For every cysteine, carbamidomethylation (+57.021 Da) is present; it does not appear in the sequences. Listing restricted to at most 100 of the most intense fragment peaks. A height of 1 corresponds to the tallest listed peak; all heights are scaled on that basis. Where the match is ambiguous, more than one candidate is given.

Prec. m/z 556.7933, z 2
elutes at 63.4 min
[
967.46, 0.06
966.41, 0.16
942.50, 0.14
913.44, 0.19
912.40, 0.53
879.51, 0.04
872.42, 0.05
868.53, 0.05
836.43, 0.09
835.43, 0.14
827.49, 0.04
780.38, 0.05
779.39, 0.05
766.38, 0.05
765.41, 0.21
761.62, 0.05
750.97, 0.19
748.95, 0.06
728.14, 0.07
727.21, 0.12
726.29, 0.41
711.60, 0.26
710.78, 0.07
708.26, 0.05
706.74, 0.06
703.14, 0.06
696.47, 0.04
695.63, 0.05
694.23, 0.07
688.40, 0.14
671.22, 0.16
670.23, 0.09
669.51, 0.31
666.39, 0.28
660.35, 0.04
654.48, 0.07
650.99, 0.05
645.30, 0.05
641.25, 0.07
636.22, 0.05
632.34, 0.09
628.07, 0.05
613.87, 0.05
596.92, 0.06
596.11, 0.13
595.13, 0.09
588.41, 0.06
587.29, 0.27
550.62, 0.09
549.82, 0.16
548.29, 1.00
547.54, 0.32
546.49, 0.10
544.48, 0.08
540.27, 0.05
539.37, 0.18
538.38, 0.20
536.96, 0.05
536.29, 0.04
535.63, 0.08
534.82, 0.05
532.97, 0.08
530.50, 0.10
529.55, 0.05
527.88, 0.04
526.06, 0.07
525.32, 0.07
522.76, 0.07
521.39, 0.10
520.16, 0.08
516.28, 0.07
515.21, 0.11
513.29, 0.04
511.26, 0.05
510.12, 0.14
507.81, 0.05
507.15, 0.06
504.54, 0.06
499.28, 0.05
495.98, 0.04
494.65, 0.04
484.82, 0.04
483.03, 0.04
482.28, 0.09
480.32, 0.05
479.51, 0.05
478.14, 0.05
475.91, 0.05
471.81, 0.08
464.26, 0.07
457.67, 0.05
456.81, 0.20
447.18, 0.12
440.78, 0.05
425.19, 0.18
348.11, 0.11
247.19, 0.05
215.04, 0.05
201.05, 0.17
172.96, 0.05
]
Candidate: AEFVQIFMK [very strong, 99%]
Molecular formula: C53H81N11O13S; Calculated mass: 1111.5736 Da; Mass error: -1.4 ppm; Intensity explained: 31%; Cleavages seen: 8 of 8; Observed mass: 1111.572 Da; Order not fixed by the main ion series: none
Peak identities:
912.40	y7
547.54	precursor-18^2+
666.39	y5
765.41	y6
538.38	y4
456.81	y7^2+
913.44	y7 13C
425.19	y3
201.05	b2
966.41	b8
671.22	b6-17
688.40	b6
835.43	b7
447.18	b4
348.11	b3
521.39	y8^2+
836.43	b7 13C
967.46	b8 13C
766.38	y6 13C

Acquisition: Cleaved with trypsin. Which fragmentation method? CID. Fragment masses are of low resolution, good to about 0.5 m/z.